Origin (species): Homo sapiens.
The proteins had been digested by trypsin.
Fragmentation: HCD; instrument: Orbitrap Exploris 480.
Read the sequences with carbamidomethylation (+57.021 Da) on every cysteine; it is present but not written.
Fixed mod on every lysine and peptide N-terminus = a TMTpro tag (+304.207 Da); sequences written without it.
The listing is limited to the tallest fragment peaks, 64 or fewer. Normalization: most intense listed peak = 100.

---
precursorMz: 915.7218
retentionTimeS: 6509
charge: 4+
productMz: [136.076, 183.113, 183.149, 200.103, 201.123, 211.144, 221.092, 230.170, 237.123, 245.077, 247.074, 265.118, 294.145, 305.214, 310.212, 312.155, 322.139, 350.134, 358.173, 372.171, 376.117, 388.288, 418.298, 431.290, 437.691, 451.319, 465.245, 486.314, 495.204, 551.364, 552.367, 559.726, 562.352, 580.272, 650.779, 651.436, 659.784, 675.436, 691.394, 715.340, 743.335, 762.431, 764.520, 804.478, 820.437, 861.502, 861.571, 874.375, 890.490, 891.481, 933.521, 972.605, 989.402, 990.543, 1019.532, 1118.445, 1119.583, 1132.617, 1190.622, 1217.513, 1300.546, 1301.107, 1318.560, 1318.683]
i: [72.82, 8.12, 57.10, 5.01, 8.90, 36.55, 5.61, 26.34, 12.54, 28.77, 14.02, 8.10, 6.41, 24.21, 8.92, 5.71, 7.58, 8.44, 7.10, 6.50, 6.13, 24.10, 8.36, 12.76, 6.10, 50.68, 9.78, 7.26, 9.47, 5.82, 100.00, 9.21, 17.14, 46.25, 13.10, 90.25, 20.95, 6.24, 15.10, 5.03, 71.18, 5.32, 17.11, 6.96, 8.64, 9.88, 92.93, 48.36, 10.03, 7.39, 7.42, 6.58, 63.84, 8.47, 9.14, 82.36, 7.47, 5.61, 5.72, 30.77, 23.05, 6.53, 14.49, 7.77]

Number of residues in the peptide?
23 residues in total.

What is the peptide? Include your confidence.
CDYMDEVTYGELEKEEAQPIVTK
Match confidence: firm
Next best: none close

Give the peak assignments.
  451.32 y1
  552.37 y2
  651.44 y3
  764.52 y4
  861.57 y5
  431.29 y5^2
  465.25 b1
  580.27 b2
  743.34 b3
  874.38 b4
  989.40 b5
  1118.45 b6
  1217.51 b7
  1318.56 b8
  972.61 y6-NH3
  486.31 y6-H2O^2
  1300.55 b8-H2O
  715.34 a3
  183.11 int VT-H2O
  183.15 int PI-CO
  200.10 int AQ
  201.12 int VT
  211.14 int PI
  221.09 int YG
  237.12 int TY-CO
  245.08 int DE
  247.07 int MD
  265.12 int TY
  310.21 int PIV
  322.14 int TYG
  350.13 int YGE
  376.12 int MDE
  562.35 int EK
  675.44 int LEK
  691.39 int EKE
  762.43 int KEEA
  804.48 int ELEK
  820.44 int EKEE
  136.08 Y immonium
  305.21 cleaved tag

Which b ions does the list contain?
b1, b2, b3, b4, b5, b6, b7 and b8.